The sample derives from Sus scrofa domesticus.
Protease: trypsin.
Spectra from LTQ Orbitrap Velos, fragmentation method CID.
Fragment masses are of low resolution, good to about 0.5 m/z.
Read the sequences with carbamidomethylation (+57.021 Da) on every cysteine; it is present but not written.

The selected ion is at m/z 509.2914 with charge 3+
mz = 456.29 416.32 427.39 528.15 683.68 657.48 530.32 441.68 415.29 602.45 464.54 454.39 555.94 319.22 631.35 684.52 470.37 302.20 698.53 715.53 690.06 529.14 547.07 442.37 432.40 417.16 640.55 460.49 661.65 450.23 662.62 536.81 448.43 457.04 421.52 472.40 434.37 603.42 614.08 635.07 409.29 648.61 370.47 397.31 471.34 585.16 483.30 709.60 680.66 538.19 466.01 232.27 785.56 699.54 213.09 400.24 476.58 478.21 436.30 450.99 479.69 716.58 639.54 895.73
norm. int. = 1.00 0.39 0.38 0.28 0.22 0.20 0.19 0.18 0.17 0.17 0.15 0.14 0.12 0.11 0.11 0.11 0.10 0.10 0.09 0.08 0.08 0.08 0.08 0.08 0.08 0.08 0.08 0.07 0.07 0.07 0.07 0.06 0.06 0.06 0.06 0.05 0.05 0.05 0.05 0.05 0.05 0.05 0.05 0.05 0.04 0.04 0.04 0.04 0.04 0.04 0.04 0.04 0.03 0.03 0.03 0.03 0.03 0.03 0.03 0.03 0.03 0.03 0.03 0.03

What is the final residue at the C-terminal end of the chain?
That is arginine (R).

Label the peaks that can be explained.
232.27 = y2, 302.20 = y3-NH3, 319.22 = y3, 409.29 = y7(2+), 416.32 = y4, 417.16 = y4 M+1, 448.43 = b8(2+), 454.39 = b4, 530.32 = y5, 536.81 = y10(2+), 547.07 = b10-H2O(2+), 555.94 = b10(2+), 631.35 = y6, 657.48 = y12(2+), 709.60 = b7, 895.73 = b8

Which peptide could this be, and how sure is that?
VLKIPASWTNPSGR, 90%

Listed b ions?
b4, b7, b8 and b10.